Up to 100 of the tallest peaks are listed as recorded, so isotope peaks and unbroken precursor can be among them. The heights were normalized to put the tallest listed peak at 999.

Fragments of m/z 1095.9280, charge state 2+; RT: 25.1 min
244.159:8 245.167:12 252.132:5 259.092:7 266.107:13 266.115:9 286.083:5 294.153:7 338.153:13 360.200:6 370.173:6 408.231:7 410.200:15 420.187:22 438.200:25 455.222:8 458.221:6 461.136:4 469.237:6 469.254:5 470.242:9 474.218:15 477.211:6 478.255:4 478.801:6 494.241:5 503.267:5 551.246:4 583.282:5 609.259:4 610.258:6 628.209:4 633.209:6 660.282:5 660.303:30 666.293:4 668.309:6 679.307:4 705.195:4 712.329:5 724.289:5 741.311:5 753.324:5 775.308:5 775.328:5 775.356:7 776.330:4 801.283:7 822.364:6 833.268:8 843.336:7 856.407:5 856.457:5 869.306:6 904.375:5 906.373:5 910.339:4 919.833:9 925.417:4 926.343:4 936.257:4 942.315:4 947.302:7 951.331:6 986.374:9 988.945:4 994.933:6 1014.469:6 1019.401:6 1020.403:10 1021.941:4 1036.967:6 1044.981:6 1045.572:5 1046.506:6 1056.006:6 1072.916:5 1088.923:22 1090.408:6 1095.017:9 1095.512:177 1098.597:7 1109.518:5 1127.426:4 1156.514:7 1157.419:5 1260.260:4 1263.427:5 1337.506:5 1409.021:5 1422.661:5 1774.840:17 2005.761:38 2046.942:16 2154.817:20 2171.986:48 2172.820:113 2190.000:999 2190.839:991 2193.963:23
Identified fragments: 474.218 y4, 660.303 y5 +W, 775.328 y6 +D, 904.375 y7 +E, 1019.401 y8 +D, 2005.761 y17, 455.222 b5, 986.374 b10, 910.339 y15-H2O 2+, 266.115 b3-NH3, 438.200 b5-NH3, 494.241 b6-H2O, 609.259 b7-H2O, 610.258 b7-NH3, 724.289 b8-H2O, 2190.839 parent, 776.330 y6 M+1
Assignment: QGPATGDDDEWDEDWDDPK, 60%; else something unlisted, 40%
Measured neutral mass: 2189.841 Da

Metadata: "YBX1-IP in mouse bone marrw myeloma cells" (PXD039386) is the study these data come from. The material is from Mus musculus. The sample: material: bone marrow myeloma cells; treatment: immunoprecipitation with anti-YBX1 antibody; extract: YBX1 immunoprecipitate, in-gel trypsin digest. Proteolysis: trypsin. MS instrument: Q Exactive HF | fragmentation: CID.